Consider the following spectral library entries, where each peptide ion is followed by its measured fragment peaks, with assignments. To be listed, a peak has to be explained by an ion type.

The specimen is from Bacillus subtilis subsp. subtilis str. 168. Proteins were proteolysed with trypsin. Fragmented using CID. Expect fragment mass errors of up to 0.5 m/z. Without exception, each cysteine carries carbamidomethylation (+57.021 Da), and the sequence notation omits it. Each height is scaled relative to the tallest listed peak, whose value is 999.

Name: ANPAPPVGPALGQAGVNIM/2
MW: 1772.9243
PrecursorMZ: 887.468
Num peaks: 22
337.23 40 b4-NH3
354.11 161 b4
604.32 37 y6
630.30 68 b7-NH3
647.36 271 b7
648.41 38 b7 iso1
704.34 61 b8
789.51 138 y8
872.46 56 b10
985.60 191 b11
986.60 63 b11 iso1
1070.63 78 y11
1127.57 417 y12
1128.63 144 y12 iso1
1170.75 65 b13
1241.61 79 b14
1323.81 43 y14
1397.81 131 b16
1403.72 36 y15-NH3
1420.76 999 y15
1421.79 321 y15 iso1
1511.87 36 b17
Posterior probability: 0.99